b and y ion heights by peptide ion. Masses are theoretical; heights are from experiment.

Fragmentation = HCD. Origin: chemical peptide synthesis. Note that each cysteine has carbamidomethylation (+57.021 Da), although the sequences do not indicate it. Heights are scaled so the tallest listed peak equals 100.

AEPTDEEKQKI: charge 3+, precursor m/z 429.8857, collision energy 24
132.102 1 y1
201.087 18 b2
260.197 1 y2
323.200 1 y5++
387.721 1 y6++
388.255 1 y3
445.235 1 y7++
495.759 4 y8++
516.350 1 y4
544.285 100 y9++
608.806 1 y10++
645.393 1 y5
774.436 1 y6
889.463 3 y7
990.510 2 y8

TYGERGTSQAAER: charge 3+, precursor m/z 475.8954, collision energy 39
175.119 24 y1
265.118 3 b2
304.162 3 y2
322.140 1 b3
375.199 9 y3
383.180 1 b7++
446.236 17 y4
488.252 8 y9++
552.773 3 y10++
574.294 5 y5
581.284 100 y11++
626.284 1 b12++
661.326 7 y6
662.816 28 y12++
664.305 1 b6
762.374 3 y7
765.353 1 b7
819.396 14 y8
852.385 1 b8
1122.517 1 b11

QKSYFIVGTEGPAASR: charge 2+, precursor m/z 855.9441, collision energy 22
262.151 5 y2
344.193 5 b3
501.278 7 y5
507.256 5 b4
558.299 21 y6
654.325 6 b5
654.335 6 b12++
687.342 8 y7
767.409 18 b6
788.390 16 y8
791.915 6 y15++
845.411 100 y9
866.477 38 b7
923.499 6 b8
944.480 57 y10
1057.564 26 y11
1153.589 21 b10
1204.632 23 y12
1367.695 6 y13
1454.727 29 y14

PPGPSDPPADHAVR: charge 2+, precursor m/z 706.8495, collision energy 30
175.119 8 y1
252.134 2 b3
431.730 9 y8++
482.283 36 y4
551.246 82 b6
570.259 2 b12++
581.286 2 y11++
609.797 5 y12++
658.323 21 y13++
765.400 5 y7
862.453 100 y8
931.416 14 b10
1064.512 2 y10
1218.586 6 y12
1315.639 2 y13

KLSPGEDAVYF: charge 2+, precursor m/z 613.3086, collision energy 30
166.086 86 y1
242.186 3 b2
329.150 80 y2
329.218 11 b3
364.185 1 b7++
399.703 5 b8++
449.237 2 b9++
530.769 3 b10++
612.335 4 b6
727.362 10 b7
743.325 2 y6
798.399 33 b8
897.468 100 b9
1060.531 24 b10

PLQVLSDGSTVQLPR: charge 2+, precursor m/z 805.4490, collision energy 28
175.119 33 y1
211.144 38 b2
272.172 30 y2
339.203 98 b3
385.256 10 y3
438.271 64 b4
551.355 32 b5
700.381 15 y13++
857.484 38 y8
972.511 34 y9
1059.543 100 y10
1172.627 73 y11
1271.695 26 y12

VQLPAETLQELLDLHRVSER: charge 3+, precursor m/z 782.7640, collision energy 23
175.119 1 y1
228.134 42 b2
341.218 23 b3
638.351 1 b6
747.905 1 y12++
783.422 45 y6
804.447 1 y13++
854.971 2 y14++
896.506 1 y7
919.492 2 y15++
955.010 3 y16++
1003.537 100 y17++
1060.079 36 y18++